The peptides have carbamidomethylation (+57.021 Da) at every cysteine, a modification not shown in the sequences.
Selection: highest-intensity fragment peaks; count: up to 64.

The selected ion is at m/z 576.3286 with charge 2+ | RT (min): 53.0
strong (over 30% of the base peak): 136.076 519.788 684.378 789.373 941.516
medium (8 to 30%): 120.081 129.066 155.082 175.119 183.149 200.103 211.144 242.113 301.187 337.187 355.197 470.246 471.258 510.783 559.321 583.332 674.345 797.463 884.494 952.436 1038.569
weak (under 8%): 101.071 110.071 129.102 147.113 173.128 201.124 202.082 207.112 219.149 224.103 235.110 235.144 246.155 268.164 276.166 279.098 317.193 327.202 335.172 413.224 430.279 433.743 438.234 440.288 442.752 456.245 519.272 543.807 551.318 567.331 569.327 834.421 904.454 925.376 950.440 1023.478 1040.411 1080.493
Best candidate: LPGSITIGHTR (0.99)
Modified residues: none
Calculated monoisotopic mass: 1150.6459 Da
Mass error: -2.8 ppm
Bonds covered: 10 of 10
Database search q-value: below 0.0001
Neutral mass: 1150.643 Da
Residues the ladder does not order: none
Interpreted peaks: y10^2+ = 519.788, y9 = 941.516, y6 = 684.378, y4 = 470.246, int PG = 155.082, y5 = 583.332, y7 = 797.463, a2 = 183.149, y10 = 1038.569, y8 = 884.494, y1 = 175.119, b4 = 355.197, int PGS = 242.113, y10-H2O^2+ = 510.783, b2 = 211.144, y9^2+ = 471.258, b4-H2O = 337.187, a4 = 327.202, int SI-CO = 173.128, y2 = 276.166, b6-H2O = 551.318, H immonium = 110.071, int SI = 201.124, y3 = 413.224, b6 = 569.327, b3 = 268.164, y8^2+ = 442.752, int PGS-H2O = 224.103, y8-H2O^2+ = 433.743, int PGSIT = 456.245
Probable co-eluting peptide: AGAYDDELAAR, 2+, precursor 576.27. Ions: b2 = 129.066, b3 = 200.103, y2 = 246.155, y3 = 317.193, y4 = 430.279, y5 = 559.321, y6 = 674.345, y7 = 789.373, y8 = 952.436, y9 = 1023.478, y10 = 1080.493

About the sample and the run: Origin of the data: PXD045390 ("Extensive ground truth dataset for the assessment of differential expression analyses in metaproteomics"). The peptides result from digestion with trypsin. Tandem mass spectra were obtained on Orbitrap Exploris 480 by means of HCD fragmentation.